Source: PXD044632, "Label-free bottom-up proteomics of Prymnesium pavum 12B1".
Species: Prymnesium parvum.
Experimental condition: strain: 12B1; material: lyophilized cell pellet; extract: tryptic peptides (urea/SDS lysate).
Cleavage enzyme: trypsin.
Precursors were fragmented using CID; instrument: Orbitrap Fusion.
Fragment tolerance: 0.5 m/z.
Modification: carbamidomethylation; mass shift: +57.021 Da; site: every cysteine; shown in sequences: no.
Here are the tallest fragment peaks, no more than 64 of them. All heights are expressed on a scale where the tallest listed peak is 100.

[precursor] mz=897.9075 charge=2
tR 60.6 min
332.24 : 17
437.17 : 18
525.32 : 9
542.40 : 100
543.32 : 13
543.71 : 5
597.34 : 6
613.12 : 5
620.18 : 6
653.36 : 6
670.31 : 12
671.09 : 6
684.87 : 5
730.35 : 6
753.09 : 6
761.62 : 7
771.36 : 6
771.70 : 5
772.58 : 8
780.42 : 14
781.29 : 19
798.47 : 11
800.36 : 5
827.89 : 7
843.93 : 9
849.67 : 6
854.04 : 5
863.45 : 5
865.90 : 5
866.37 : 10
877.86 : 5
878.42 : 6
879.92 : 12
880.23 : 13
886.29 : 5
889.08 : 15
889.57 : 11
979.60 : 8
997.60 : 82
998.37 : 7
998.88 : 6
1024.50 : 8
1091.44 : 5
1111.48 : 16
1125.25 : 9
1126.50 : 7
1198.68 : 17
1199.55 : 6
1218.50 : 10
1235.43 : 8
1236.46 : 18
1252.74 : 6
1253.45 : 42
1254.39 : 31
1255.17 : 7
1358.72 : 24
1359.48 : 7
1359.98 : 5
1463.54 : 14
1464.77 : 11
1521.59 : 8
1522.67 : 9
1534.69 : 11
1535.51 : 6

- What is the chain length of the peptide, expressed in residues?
  Residue count: 15.

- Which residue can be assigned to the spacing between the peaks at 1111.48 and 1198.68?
  Delta = 87.20; match: serine (S) (residue mass 87.03).

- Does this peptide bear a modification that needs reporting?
  No modifications to list.

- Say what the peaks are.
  {"332.24": "y3", "542.40": "y5", "670.31": "y6", "771.36": "y7", "997.60": "y9", "1111.48": "y10", "1198.68": "y11", "1358.72": "y12", "1521.59": "y13", "761.62": "y13 2+", "437.17": "b3", "597.34": "b4", "798.47": "b6", "1024.50": "b8", "1125.25": "b9", "1253.45": "b10", "1463.54": "b12", "1534.69": "b13", "525.32": "y5-NH3", "653.36": "y6-NH3", "979.60": "y9-H2O", "780.42": "b6-H2O", "781.29": "b6-NH3", "878.42": "b7-NH3", "1235.43": "b10-H2O", "1236.46": "b10-NH3", "889.08": "p-H2O 2+", "543.32": "y5 isotope", "1199.55": "y11 isotope", "1254.39": "b10 isotope", "1522.67": "y13 isotope", "1535.51": "b13 isotope"}

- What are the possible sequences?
  CLYCSNPETQPLANK
Probability: 0.99

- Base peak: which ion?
  m/z 542.40 is identified as y5, representing the last 5 residues (PLANK), charge 1+.

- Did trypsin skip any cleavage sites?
  Zero missed sites.